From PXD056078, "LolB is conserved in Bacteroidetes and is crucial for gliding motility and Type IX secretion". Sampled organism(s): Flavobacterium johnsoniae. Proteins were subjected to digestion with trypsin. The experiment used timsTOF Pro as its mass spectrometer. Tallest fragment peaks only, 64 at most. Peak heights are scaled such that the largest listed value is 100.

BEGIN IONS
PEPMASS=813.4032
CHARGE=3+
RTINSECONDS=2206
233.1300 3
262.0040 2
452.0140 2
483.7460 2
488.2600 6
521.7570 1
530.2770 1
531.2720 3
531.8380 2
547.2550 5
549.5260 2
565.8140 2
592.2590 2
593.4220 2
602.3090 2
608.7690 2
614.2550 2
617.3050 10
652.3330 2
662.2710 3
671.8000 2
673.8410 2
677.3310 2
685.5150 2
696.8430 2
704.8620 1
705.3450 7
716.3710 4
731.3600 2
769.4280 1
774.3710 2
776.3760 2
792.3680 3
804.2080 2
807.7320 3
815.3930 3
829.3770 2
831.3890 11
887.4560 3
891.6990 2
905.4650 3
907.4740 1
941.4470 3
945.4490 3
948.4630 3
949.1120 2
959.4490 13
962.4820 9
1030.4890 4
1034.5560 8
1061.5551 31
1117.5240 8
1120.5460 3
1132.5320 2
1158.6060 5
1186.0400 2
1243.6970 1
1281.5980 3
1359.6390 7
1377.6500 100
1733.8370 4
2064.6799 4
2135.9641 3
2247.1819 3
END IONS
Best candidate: KMNAM(ox)ISLGVPYSAQDVENAQR (prob. 50%) / KM(ox)NAMISLGVPYSAQDVENAQR (prob. 45%)
The fragments leave the site open.
Interpreted peaks, assuming the first: 488.2600 y4, 531.2720 b10^2, 547.2550 internal PYSAQ, 592.2590 b5, 617.3050 y5, 652.3330 b12-18^2, 704.8620 b13^2, 705.3450 b6, 716.3710 y6, 731.3600 b14-18^2, 774.3710 b7-18, 792.3680 b7, 807.7320 precursor-17^3, 815.3930 y15-17^2, 831.3890 y7, 887.4560 b8-18, 905.4650 b8, 941.4470 y8-18, 945.4490 b9-17, 959.4490 y8, 962.4820 b9, 1030.4890 y9, 1061.5551 b10, 1117.5240 y10, 1132.5320 b21^2, 1158.6060 b11, 1359.6390 y12-18, 1377.6500 y12, 1733.8370 y16